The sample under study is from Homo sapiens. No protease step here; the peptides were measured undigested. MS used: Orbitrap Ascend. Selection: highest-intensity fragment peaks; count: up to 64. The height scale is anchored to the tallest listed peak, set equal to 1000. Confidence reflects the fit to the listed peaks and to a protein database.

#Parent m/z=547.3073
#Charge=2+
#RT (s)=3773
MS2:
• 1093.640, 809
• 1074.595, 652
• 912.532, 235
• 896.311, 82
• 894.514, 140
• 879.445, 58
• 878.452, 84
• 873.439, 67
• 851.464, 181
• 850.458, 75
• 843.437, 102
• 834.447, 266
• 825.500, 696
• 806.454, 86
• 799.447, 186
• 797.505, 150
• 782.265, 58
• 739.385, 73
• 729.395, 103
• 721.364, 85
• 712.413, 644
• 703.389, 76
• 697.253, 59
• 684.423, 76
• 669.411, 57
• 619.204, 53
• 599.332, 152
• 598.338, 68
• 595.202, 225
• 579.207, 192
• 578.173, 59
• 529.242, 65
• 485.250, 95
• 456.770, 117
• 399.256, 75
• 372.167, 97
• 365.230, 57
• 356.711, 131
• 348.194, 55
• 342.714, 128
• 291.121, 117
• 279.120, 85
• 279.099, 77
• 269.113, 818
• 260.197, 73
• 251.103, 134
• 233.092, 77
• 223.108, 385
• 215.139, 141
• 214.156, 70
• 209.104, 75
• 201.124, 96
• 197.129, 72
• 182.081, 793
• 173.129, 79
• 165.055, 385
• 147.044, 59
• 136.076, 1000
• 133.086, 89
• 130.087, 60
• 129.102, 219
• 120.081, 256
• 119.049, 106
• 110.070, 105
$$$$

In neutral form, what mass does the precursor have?
1092.600 Da, from (m/z − 1.00728) × 2.

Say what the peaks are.
110.070,Imm-H
136.076,Imm-Y
173.129,IS-CO internal
182.081,y1
201.124,IS internal
209.104,HA internal
251.103,y2-H2O
269.113,y2
348.194,b6-NH3^2
356.711,b6^2
365.230,b3
372.167,HAY internal
456.770,b8^2
485.250,HAYI internal
599.332,b5
684.423,a6
712.413,b6
797.505,a7
825.500,b7
894.514,b8-H2O
912.532,b8

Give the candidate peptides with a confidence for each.
KVHAYIISY
ID confidence: 0.99

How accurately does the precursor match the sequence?
Theoretical m/z 547.3057; mass error +3.0 ppm.